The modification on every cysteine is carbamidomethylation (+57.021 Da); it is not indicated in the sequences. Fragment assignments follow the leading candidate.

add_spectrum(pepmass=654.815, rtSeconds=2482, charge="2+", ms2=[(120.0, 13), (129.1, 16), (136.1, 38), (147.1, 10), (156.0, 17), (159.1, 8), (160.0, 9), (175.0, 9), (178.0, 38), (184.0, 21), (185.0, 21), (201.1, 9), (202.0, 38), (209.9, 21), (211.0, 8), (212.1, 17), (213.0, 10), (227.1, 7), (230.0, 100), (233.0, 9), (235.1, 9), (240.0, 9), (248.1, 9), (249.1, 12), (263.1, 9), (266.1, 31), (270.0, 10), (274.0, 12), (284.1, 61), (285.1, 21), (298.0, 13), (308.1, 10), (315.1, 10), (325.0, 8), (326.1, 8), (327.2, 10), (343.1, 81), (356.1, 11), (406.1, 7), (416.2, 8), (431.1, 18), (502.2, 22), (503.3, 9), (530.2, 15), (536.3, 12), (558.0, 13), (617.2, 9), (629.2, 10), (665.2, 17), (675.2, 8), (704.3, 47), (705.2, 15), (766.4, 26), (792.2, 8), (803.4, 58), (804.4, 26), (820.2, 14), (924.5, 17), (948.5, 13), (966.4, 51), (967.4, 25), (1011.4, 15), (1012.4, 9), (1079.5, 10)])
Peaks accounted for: 147.1 [y1], 284.1 [y2], 431.1 [y3], 502.2 [y4], 617.2 [y5], 704.3 [y6], 803.4 [y7], 966.4 [y8], 1079.5 [y9], 230.0 [b2], 343.1 [b3], 129.1 [y1-H2O], 266.1 [y2-H2O], 212.1 [b2-H2O], 326.1 [b3-NH3], 675.2 [b6-NH3], 202.0 [a2], 315.1 [a3], 120.0 [imm. F], 136.1 [imm. Y], 503.3 [y4 M+1], 705.2 [y6 M+1], 804.4 [y7 M+1], 967.4 [y8 M+1]
Candidates, best first:
* NDLYVSDAFHK (0.99)
Molecular formula: C59H85N15O19; Monoisotopic mass: 1307.6146 Da; Bond coverage: 9 of 10

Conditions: Peptides were produced with trypsin as the protease. MS/MS fragmentation: HCD. Fragment masses are of low resolution, good to about 0.5 m/z.